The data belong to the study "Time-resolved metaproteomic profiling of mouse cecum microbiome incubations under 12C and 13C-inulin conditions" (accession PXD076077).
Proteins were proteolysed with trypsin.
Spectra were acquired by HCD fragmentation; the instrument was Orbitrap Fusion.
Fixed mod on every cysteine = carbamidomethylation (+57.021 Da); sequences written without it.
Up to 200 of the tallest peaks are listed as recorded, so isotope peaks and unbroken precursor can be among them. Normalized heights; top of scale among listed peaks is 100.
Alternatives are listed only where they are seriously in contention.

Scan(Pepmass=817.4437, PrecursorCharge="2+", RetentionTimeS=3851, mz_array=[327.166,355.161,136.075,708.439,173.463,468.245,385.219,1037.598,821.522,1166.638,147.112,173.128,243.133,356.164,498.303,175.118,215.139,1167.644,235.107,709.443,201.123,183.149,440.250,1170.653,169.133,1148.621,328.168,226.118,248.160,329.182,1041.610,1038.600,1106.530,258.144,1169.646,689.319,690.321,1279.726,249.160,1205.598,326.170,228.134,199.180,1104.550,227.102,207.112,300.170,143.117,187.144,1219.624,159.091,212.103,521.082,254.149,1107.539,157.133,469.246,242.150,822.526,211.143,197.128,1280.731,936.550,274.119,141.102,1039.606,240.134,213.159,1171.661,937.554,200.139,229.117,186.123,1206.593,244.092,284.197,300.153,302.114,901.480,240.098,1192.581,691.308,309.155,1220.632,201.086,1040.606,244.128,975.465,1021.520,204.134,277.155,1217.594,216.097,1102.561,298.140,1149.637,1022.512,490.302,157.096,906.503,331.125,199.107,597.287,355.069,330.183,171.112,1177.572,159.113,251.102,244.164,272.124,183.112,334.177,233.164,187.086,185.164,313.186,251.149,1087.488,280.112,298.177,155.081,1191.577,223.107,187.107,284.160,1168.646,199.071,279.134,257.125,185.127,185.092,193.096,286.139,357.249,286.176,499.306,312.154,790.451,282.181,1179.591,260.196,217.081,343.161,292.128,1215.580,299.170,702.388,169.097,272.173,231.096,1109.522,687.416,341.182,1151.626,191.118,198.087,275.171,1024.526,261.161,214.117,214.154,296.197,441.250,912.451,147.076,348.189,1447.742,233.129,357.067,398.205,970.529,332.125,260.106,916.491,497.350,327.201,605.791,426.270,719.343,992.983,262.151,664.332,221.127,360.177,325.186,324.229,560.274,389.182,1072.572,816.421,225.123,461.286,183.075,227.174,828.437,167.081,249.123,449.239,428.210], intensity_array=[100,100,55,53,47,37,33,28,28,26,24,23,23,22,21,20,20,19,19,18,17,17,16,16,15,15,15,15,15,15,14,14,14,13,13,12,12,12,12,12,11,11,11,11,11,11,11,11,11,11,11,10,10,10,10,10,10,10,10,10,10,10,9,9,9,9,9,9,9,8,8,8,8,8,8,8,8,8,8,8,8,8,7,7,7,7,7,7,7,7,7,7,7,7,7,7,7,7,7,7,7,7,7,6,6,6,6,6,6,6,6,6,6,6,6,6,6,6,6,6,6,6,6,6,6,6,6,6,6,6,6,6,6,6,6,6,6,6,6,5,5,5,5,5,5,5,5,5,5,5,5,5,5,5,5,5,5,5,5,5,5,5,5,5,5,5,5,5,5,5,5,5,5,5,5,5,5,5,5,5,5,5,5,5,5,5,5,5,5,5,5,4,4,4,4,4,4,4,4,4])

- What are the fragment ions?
  147.112 y1 +K | 248.160 y2 +T | 385.219 y3 +H | 498.303 y4 +L | 708.439 y6 +PI | 821.522 y7 +L | 936.550 y8 +D | 1037.598 y9 +T | 1166.638 y10 +E | 1279.726 y11 +I | 199.071 b2 +[Gln->pyro-Glu]-QS | 355.161 b4 +GV | 468.245 b5 +I | 597.287 b6 +E | 1148.621 y10-H2O | 327.166 a4 | 440.250 a5 | 226.118 int SGV-H2O | 244.128 int SGV | 324.229 int LPI | 326.170 int DLP | 461.286 int PILH | 328.168 a4 13C | 356.164 b4 13C | 441.250 a5 13C | 469.246 b5 13C | 499.306 y4 13C | 709.443 y6 13C | 822.526 y7 13C | 937.554 y8 13C | 1038.600 y9 13C | 1039.606 y9 13C2 | 1040.606 y9 13C3 | 1167.644 y10 13C | 1168.646 y10 13C2 | 1280.731 y11 13C

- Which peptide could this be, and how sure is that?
  [Gln->pyro-Glu]-QSGVIETDLPILHTK (0.99)

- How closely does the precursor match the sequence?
  Expected m/z 817.4434; deviation +0.3 ppm.

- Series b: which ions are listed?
  b2, b4, b5 and b6.

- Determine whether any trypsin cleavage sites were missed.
  Missed cleavages: none.

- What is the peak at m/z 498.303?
  m/z 498.303 = y4; the last 4 residues (LHTK), charge 1+.